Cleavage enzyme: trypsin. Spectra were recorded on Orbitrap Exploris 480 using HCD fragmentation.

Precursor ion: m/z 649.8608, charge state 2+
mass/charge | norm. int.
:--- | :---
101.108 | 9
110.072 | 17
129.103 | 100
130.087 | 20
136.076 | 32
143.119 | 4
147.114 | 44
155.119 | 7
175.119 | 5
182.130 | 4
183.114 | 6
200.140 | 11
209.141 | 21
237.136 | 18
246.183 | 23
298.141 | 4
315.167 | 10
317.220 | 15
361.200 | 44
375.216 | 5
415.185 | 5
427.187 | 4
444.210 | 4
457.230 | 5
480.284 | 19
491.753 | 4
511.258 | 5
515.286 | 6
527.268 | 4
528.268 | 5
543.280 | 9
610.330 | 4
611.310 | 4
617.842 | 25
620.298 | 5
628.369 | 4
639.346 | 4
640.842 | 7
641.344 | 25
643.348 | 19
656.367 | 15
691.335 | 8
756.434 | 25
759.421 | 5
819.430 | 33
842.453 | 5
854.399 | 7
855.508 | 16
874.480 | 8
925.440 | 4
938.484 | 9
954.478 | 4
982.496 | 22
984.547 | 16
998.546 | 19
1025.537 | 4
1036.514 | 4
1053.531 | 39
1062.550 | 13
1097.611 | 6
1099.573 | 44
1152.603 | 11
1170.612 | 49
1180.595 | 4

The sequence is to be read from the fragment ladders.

The precursor is at m/z 649.8608, its charge is 2+, and its neutral mass is 1297.707 Da.

y ions in order from the C-terminus, measured from water plus a proton (19.018):
y1 147.114: +128.096 = K
y2 246.183: +99.069 = V
y3 317.220: +71.037 = A
y4 480.284: +163.064 = Y
y5 643.348: +163.064 = Y
y6 756.434: +113.086 = L/I
y7 855.508: +99.074 = V
y8 984.547: +129.039 = E
y9 1099.573: +115.026 = D
y10 1170.612: +71.039 = A
Last y ion to whole peptide (MH+): 128.10 = K

b series (read from the N-terminus; start 1.007, a proton):
b2 200.140: +199.133 = a gap, perhaps A + K
b3 315.167: +115.027 = D
b4 444.210: +129.043 = E
b5 543.280: +99.070 = V
b6 656.367: +113.087 = L/I
b7 819.430: +163.063 = Y
b8 982.496: +163.066 = Y
b9 1053.531: +71.035 = A
b10 1152.603: +99.072 = V
Between the last b ion and the whole peptide (MH+ - H2O): 128.10 = K

Matched peptide: KADEVLYYAVK. Calculated mass: 1297.692 Da. Telling L from I takes more than these masses.

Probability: 99%
Matched peaks: a(1) = 101.11; y(1)-H2O = 129.10; y(1)-NH3 = 130.09; immonium Y = 136.08; y(1) = 147.11; b(2)-H2O = 182.13; b(2)-NH3 = 183.11; b(2) = 200.14; y(2) = 246.18; b(3)-NH3 = 298.14; b(3) = 315.17; y(3) = 317.22; int. ADEV = 415.19; b(4)-NH3 = 427.19; b(4) = 444.21; int. DEVL = 457.23; y(4) = 480.28; b(8)^2 = 491.75; int. LYYA = 511.26; a(5) = 515.29; b(9)^2 = 527.27; b(5) = 543.28; a(6) = 628.37; precursor-NH3^2 = 641.34; y(5) = 643.35; b(6) = 656.37; y(6) = 756.43; b(7) = 819.43; y(7) = 855.51; b(8) = 982.50; y(8) = 984.55; a(9) = 1025.54; b(9) = 1053.53; y(9) = 1099.57; b(10) = 1152.60; y(10) = 1170.61